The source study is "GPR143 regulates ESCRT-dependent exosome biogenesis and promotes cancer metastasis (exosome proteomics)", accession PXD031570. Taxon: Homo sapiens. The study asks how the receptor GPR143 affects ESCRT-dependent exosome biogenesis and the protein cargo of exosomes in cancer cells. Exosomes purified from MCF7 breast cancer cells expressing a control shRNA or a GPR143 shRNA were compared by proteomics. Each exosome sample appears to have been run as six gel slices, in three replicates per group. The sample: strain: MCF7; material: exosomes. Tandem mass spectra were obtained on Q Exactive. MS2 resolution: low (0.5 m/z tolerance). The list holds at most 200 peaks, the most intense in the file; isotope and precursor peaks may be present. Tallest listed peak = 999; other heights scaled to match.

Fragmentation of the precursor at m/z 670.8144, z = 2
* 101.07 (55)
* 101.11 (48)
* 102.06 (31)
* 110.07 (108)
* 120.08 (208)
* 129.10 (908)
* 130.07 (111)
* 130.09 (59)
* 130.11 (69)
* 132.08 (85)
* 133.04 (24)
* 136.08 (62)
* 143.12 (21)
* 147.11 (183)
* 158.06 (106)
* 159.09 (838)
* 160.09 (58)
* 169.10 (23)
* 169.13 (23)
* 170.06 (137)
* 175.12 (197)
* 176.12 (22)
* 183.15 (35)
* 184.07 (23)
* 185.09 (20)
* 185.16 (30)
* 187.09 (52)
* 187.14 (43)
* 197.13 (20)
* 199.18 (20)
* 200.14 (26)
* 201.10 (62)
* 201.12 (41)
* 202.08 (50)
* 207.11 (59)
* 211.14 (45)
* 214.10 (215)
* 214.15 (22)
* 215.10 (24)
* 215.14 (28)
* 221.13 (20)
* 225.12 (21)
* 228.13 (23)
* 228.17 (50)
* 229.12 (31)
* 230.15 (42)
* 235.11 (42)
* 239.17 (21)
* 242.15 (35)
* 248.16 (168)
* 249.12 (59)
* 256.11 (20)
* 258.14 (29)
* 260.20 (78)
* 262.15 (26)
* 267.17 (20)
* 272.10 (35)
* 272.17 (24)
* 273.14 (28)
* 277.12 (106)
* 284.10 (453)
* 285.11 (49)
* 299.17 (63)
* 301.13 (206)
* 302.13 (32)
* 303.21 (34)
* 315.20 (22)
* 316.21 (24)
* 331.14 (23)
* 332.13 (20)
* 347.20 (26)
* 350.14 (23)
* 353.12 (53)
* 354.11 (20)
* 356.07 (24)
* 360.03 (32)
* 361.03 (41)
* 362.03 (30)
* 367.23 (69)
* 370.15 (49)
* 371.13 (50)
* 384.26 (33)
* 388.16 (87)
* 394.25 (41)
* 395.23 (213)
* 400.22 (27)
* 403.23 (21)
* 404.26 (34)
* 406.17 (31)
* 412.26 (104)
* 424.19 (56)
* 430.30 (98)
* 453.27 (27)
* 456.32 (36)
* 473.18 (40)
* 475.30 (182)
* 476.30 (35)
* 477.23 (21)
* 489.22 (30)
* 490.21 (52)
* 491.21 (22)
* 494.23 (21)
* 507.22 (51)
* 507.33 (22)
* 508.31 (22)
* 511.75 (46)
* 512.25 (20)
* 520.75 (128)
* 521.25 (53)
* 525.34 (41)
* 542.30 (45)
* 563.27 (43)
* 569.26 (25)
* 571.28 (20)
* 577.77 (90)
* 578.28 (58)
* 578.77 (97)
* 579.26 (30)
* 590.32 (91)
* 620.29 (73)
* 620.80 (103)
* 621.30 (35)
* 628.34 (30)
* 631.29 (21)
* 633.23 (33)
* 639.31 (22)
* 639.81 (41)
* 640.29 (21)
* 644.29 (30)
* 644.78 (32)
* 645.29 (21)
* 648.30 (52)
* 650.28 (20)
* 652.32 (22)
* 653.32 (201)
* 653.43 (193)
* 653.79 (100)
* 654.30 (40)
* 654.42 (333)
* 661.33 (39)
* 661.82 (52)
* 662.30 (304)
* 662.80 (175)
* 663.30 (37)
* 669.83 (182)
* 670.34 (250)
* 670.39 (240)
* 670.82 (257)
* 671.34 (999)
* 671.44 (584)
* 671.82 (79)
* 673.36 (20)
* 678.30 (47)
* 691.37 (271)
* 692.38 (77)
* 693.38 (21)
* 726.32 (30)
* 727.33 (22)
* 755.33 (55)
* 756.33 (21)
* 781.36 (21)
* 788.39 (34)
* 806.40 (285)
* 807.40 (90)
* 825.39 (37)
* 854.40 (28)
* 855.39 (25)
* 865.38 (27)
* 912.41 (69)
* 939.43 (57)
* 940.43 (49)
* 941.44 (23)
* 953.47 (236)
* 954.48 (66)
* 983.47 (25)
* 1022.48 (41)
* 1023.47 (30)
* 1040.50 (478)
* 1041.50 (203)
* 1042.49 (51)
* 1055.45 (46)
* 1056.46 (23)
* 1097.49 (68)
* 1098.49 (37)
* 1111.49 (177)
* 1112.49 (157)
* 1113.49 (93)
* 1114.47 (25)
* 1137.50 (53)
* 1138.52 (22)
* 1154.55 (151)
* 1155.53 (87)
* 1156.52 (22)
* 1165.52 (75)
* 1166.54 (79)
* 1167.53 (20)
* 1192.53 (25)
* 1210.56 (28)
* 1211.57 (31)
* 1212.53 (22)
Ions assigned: none
Suggested sequence: no reliable match
Neutral mass: 1339.614 Da